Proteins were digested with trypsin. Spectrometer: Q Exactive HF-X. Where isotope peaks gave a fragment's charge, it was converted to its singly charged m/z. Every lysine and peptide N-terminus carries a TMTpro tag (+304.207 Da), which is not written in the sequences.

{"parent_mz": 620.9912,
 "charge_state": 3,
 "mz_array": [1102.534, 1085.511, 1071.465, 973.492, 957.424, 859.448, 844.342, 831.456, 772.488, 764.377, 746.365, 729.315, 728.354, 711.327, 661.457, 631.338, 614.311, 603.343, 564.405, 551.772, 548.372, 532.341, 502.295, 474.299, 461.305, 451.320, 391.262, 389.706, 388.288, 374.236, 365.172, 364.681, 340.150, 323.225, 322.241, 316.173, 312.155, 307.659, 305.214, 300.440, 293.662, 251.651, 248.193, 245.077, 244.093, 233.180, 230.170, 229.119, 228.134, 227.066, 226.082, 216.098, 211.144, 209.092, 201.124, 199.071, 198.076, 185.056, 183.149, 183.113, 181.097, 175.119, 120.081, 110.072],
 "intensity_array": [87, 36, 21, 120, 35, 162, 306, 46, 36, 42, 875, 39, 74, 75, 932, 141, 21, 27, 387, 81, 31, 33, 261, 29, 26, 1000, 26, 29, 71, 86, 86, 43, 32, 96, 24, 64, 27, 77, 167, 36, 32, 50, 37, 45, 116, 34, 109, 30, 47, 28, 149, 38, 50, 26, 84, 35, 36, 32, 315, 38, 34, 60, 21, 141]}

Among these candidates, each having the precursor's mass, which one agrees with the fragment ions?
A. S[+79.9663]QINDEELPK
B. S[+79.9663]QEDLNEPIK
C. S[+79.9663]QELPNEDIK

Candidate B. Matched b and y ion counts: 4 for A, 7 for B and 3 for C.

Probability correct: 99%
Peak assignments: internal-PI-CO = 183.15; internal-DL-CO = 201.12; internal-PI = 211.14; internal-NE-CO = 216.10; internal-NE-H2O = 226.08; internal-ED-H2O = 227.07; internal-LN = 228.13; internal-DL = 229.12; internal-NE = 244.09; internal-ED = 245.08; tag ion = 305.21; y1 = 451.32; b2-H3PO4 = 502.30; y2 = 564.41; b3-H3PO4 = 631.34; y3 = 661.46; b3 = 729.32; b4-H3PO4 = 746.37; y4-H2O = 772.49; b4 = 844.34; b5-H3PO4 = 859.45; b5 = 957.42; b6-H3PO4 = 973.49; b6 = 1071.47; b7-H3PO4 = 1102.53